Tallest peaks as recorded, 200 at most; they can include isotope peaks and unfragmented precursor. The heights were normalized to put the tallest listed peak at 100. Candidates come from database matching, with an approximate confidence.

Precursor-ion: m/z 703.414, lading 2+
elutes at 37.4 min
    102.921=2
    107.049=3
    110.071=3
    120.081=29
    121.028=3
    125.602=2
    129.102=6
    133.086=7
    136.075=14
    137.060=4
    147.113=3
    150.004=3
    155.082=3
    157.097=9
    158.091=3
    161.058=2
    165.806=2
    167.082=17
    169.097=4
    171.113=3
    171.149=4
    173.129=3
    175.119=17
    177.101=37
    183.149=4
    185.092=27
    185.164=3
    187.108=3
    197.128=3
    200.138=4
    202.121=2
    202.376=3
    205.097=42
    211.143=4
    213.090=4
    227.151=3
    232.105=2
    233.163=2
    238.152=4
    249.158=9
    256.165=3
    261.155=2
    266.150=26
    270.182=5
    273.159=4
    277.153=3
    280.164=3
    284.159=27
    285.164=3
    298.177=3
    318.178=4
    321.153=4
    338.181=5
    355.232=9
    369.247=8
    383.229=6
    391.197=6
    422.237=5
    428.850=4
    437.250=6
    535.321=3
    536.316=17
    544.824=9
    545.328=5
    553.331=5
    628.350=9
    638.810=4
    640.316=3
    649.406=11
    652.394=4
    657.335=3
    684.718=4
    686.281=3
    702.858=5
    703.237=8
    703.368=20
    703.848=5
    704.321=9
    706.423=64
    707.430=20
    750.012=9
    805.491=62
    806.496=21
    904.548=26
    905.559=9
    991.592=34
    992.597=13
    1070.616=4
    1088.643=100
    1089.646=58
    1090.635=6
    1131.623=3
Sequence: GFLPSVVGIVVYR
Assignment confidence: 99%
PTMs: none
Bonds covered: 11 of 12
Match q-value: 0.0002
From protein: ADP,ATP carrier protein 2 (PET9, P18239)
Position in protein: 192-204
Species: Saccharomyces cerevisiae
Order taken from the database: G1-F2
Explained peaks:
ion	m/z
y1	175.119
y2	338.181
y3	437.250
y4	536.316
y5	649.406
y6	706.423
y7	805.491
y8	904.548
y9	991.592
y10	1088.643
y10^2	544.824
b2	205.097
b3	318.178
y1-17	158.091
y2-17	321.153
a2	177.101
VG-28 internal	129.102
VG internal	157.097
PS-18 internal	167.082
SV-18 internal	169.097
GI internal	171.113
LP-28 internal	183.149
PS internal	185.092
SV internal	187.108
LP internal	211.143
VVG internal	256.165
PSV-18 internal	266.150
VGI internal	270.182
LPS-18 internal	280.164
PSV internal	284.159
LPS internal	298.177
VVGI internal	369.247
PSVV internal	383.229
PSVVGI internal	553.331
immonium F	120.081
immonium Y	136.075
PSV internal+i	285.164
y10^2+i	545.328
y6+i	707.430
y7+i	806.496
y8+i	905.559
y9+i	992.597
y10+i	1089.646

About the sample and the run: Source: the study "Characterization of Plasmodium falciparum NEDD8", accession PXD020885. The specimen is from Saccharomyces cerevisiae. Sample conditions: strain: BY4741; material: anti-HA immunoprecipitate of cell lysate; genotype: rub1 deletion expressing HA-tagged P. falciparum NEDD8; treatment: anti-HA immunoprecipitation; medium: YPD; extract: in-gel tryptic digest. Digestion of the proteins employed trypsin. Tandem mass spectra were obtained on Q Exactive HF by means of HCD fragmentation.